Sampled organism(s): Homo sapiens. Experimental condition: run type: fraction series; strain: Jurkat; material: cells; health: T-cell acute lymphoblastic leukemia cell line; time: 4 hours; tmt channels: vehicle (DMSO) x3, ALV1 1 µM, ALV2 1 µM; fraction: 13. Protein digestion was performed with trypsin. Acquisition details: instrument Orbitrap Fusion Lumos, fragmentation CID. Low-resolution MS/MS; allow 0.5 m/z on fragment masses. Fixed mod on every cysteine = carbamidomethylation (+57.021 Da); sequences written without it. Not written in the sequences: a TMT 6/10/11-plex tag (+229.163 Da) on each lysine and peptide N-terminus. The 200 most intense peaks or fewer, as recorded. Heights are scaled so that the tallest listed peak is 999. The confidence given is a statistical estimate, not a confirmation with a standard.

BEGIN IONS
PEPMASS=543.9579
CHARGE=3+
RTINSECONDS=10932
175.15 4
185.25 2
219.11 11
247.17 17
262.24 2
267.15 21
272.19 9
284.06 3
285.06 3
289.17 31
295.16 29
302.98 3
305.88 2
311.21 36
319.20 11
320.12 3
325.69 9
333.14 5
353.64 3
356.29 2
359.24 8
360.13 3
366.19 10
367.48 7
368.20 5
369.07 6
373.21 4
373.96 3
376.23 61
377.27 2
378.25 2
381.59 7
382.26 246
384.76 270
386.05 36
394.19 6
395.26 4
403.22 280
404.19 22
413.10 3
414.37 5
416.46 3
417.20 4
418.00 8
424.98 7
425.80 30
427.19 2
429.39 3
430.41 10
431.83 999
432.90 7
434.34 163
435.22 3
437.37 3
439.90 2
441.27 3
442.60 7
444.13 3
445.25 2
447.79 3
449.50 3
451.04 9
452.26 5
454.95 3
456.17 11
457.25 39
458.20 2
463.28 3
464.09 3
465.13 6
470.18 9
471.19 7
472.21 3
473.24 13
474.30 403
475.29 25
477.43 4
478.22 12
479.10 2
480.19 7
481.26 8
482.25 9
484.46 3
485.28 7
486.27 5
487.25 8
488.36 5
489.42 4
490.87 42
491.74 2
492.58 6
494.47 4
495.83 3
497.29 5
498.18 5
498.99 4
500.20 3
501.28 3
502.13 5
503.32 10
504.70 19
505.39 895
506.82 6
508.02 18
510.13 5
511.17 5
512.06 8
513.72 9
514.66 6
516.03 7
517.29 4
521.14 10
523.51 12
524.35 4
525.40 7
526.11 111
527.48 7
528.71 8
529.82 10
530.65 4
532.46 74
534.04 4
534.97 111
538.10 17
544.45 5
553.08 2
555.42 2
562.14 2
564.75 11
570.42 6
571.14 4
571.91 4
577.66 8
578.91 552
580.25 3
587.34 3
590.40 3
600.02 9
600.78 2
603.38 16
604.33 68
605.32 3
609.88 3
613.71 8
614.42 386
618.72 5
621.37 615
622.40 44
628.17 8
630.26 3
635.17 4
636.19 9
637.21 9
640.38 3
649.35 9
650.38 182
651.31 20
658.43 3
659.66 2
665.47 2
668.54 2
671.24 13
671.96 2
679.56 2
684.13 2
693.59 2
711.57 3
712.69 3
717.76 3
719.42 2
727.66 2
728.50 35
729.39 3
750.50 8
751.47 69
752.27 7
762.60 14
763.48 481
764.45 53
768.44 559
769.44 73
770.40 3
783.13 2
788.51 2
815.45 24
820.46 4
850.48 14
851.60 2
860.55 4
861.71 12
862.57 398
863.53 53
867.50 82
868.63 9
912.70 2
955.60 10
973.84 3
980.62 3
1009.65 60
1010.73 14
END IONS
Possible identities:
#1 DYAAIVFFANNR [confident]
PTMs: only the fixed ones
Chemical formula: C73[13C]4H113N18[15N]O20
Explained intensity: 85%
Bonds covered: 9 of 11
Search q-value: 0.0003
From protein: Acidic fibroblast growth factor intracellular-binding protein (FIBP, O43427)
Protein positions: 172-183
Taxon: Homo sapiens
Measured neutral mass: 1628.852 Da
Identified fragments:
289.17 y2
311.21 y5++
382.26 b5++
384.76 y6++
403.22 y3
404.19 y3 13C
431.83 b6++
434.34 y7++
457.25 y4-NH3
458.20 y4-NH3 13C
474.30 y4
475.29 y4 13C
490.87 y8++
505.39 b7++
526.11 y9++
578.91 b8++
604.33 y5-NH3
605.32 y5-NH3 13C
614.42 b9++
621.37 y5
650.38 b4
651.31 b4 13C
728.50 b11++
751.47 y6-NH3
752.27 y6-NH3 13C
763.48 b5
764.45 b5 13C
768.44 y6
769.44 y6 13C
862.57 b6
863.53 b6 13C
867.50 y7
868.63 y7 13C
1009.65 b7
1010.73 b7 13C